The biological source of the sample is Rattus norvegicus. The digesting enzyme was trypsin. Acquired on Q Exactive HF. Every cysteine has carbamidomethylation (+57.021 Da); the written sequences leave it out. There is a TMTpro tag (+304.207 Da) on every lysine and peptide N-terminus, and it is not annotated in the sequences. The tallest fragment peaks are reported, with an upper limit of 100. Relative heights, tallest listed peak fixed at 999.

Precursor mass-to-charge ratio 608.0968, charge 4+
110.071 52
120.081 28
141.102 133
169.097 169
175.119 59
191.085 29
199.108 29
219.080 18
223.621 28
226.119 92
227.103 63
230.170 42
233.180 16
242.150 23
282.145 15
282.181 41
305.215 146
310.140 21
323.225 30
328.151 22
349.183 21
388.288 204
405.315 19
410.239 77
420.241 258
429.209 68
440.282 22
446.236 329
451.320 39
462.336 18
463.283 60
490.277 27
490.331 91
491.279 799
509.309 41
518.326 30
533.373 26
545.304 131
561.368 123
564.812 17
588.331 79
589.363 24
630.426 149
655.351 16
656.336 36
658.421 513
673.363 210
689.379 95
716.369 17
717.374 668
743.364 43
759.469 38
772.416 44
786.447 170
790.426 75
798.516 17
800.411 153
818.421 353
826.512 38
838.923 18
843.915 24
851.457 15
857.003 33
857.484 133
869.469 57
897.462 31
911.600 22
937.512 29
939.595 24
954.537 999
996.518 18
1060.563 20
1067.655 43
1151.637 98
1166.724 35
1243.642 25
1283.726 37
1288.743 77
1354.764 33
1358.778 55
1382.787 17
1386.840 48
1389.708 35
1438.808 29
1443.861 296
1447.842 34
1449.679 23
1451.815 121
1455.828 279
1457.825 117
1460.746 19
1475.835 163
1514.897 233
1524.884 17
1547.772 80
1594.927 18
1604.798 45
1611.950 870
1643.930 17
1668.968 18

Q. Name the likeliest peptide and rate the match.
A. DAPETPAGKPALQVPSSR (near certain, 99%)

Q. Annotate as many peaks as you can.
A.
141.102,int AP-CO
169.097,int AP
175.119,y1+
199.108,int TP
223.621,y4++
226.119,int PAG
227.103,int PE
242.150,int LQ
282.181,int PAL
305.215,intact tag
310.140,int PET-H2O
328.151,int PET
349.183,y3+
410.239,int PALQ
420.241,b1+
429.209,y4-NH3+
446.236,y4+
462.336,int GK-CO
463.283,a2+
490.331,int GK
491.279,b2+
509.309,int PALQV
545.304,y5+
561.368,int AGK
588.331,b3+
655.351,y6-H2O+
656.336,y6-NH3+
658.421,int PAGK
673.363,y6+
689.379,a4+
717.374,b4+
786.447,y7+
790.426,a5+
800.411,b5-H2O+
818.421,b5+
826.512,int PAGKPA
857.003,y14++
857.484,y8+
897.462,b6-H2O+
937.512,y9-NH3+
954.537,y9+
1386.840,y10+
1443.861,y11+
1447.842,a9+
1457.825,b9-H2O+
1475.835,b9+
1514.897,y12+
1594.927,y13-NH3+
1611.950,y13+
1643.930,b11+

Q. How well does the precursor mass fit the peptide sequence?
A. The theoretical m/z is 608.0966, which gives an error of +0.4 ppm.